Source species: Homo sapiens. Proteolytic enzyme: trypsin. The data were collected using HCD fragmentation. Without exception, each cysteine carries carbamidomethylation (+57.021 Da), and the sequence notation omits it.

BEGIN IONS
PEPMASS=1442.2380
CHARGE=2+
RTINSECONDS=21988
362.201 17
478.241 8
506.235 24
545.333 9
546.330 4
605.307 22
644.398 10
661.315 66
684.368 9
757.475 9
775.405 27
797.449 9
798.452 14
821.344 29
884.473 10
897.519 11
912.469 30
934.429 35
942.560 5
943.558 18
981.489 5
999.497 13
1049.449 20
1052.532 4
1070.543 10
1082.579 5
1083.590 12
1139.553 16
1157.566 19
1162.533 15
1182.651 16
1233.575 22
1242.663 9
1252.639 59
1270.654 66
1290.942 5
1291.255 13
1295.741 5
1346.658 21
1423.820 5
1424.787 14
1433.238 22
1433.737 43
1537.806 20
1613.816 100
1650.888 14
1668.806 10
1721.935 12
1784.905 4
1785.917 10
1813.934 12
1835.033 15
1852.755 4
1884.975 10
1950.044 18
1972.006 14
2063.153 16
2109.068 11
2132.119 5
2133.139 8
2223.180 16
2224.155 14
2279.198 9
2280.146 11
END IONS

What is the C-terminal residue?
K, lysine.

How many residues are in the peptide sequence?
The peptide has 28 residues.

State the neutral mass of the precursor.
Neutral mass: 2882.461 Da; formula: (m/z − 1.00728) × 2.

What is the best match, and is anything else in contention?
{"(-17.03)-QVASHVGLHSASIPGILALDLCPSDTNK": 0.99}

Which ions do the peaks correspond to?
1613.816 = y15 | 1270.654 = b13 | 661.315 = y6 | 1252.639 = b13-H2O | 1433.737 = p-NH3++ | 934.429 = y8 | 912.469 = b9 | 821.344 = y7 | 775.405 = b8 | 506.235 = b5 | 1233.575 = y11 | 605.307 = b6 | 1433.238 = p-H2O++ | 1346.658 = y12 | 1537.806 = b16 | 1049.449 = y9 | 1157.566 = b12 | 1950.044 = b20 | 362.201 = y3 | 2223.180 = b22 | 2063.153 = b21 | 1139.553 = b12-H2O | 1835.033 = b19 | 1162.533 = y10 | 1972.006 = y19 | 1650.888 = b17 | 999.497 = b10 | 1721.935 = b18 | 1813.934 = y17 | 2109.068 = y20 | 1070.543 = b11 | 1884.975 = y18 | 884.473 = a9 | 1242.663 = a13 | 684.368 = b14++ | 2279.198 = y22 | 478.241 = a5 | 981.489 = b10-H2O | 1052.532 = b11-H2O

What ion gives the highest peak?
At m/z 1613.816 the ion is y15, which denotes the last 15 residues (PGILALDLCPSDTNK), charge 1+.

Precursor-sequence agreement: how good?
+0.6 ppm, based on a calculated m/z of 1442.2371.

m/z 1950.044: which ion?
m/z 1950.044 = b20; the first 20 residues (QVASHVGLHSASIPGILALD), charge 1+.

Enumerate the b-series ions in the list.
b5, b6, b8, b9, b10, b11, b12, b13, b14, b16, b17, b18, b19, b20, b21 and b22.